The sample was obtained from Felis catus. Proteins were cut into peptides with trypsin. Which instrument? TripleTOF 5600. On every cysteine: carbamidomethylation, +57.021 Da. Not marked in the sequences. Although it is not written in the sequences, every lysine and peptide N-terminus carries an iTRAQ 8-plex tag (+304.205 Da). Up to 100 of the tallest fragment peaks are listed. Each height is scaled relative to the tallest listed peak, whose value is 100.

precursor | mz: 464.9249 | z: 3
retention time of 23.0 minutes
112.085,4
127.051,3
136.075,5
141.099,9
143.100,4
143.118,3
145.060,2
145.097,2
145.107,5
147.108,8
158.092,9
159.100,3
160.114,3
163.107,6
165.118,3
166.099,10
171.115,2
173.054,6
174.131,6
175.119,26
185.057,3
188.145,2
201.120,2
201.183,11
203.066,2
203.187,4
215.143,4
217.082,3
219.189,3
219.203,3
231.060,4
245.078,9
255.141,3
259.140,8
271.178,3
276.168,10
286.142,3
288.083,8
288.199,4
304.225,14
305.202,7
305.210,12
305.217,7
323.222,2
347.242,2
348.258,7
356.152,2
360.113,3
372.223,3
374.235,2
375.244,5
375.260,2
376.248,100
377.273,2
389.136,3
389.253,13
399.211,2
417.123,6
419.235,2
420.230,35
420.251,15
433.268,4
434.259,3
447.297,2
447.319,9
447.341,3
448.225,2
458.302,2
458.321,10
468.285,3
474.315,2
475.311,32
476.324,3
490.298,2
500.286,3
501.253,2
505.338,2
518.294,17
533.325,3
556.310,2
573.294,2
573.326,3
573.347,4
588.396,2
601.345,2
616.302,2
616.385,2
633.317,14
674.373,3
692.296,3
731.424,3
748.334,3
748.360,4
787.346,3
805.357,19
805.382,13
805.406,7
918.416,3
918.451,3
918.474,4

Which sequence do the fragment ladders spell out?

Neutral precursor mass: 1391.753 Da, from m/z 464.9249 at charge 3+.

We read the y series from the C-terminus, starting from water plus a proton (19.018):
y1 175.119: +156.101 = R
y2 276.168: +101.049 = T
y3 389.253: +113.085 = L/I
y4 518.294: +129.041 = E
y5 633.317: +115.023 = D
y6 748.334: +115.017 = D
y7 805.357: +57.023 = G
y8 918.451: +113.094 = L/I
End of the y ladder to MH+: 474.31 = a gap that could be A + V, or G + L/I, after taking off the terminal +304.21

b-ion ladder, read starting at the N-terminus, from a single proton (1.007):
b1 376.248: +375.241 = A with the terminal +304.21
b2 475.311: +99.063 = V
b3 588.396: +113.085 = L/I

Matched to AVLGDDEITR, 1391.756 Da calc. Telling L from I takes more than these masses.

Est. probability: 99%
Peak labels: 112.085: immonium R-NH3, 145.060: internal-GD-CO, 158.092: y1-NH3+, 173.054: internal-GD, 175.119: y1+, 203.066: internal-DD-CO, 217.082: internal-DE-CO, 231.060: internal-DD, 245.078: internal-DE, 259.140: y2-NH3+, 276.168: y2+, 288.083: internal-GDD, 305.210: tag ion, 348.258: a1+, 372.223: y3-NH3+, 376.248: b1+, 389.253: y3+, 417.123: internal-GDDE, 447.319: a2+, 475.311: b2+, 500.286: y4-H2O+, 518.294: y4+, 588.396: b3+, 616.302: y5-NH3+, 633.317: y5+, 748.334: y6+, 787.346: y7-H2O+, 805.357: y7+, 918.451: y8+